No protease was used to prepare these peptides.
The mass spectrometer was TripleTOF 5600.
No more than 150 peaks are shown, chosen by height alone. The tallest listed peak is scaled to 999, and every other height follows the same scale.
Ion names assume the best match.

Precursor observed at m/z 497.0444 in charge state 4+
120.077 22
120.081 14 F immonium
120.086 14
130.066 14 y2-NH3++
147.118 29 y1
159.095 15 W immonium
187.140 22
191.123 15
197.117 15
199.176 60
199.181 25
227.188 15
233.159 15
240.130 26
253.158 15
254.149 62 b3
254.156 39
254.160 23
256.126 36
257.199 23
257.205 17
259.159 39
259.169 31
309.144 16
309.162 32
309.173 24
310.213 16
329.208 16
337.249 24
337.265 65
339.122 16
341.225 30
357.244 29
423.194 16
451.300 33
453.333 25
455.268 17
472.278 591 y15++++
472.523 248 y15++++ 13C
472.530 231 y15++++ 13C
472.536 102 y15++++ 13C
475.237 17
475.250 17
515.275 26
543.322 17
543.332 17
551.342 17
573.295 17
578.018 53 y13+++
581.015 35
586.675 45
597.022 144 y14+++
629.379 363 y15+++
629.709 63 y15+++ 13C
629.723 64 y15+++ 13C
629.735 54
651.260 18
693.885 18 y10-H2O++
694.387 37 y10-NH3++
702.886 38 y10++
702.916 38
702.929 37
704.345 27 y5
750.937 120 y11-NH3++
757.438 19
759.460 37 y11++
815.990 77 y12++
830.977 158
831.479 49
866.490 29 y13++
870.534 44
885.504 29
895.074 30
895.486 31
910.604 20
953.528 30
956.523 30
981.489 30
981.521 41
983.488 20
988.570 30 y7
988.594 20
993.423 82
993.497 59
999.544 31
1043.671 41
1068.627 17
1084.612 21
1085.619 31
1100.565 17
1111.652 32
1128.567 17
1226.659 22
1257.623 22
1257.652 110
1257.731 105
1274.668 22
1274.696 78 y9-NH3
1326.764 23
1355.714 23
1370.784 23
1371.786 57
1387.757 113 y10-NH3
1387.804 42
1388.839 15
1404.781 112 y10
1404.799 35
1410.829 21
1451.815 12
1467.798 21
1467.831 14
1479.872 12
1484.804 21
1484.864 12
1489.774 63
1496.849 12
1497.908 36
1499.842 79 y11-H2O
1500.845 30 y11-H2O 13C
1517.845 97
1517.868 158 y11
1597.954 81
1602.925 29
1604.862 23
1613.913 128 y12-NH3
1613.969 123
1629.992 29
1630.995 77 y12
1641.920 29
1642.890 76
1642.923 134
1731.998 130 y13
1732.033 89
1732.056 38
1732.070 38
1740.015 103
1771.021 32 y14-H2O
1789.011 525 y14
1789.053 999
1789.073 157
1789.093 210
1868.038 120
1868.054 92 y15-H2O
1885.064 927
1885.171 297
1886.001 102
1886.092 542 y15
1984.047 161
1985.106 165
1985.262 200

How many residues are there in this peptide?
Number of residues: 16.

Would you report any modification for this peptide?
Negative.

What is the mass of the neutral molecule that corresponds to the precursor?
It is 1984.148 Da, since (m/z − 1.00728) × 4 gives that value.

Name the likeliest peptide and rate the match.
VPGTLLLFRKRWQNEK
How sure: confident
Close rivals: none found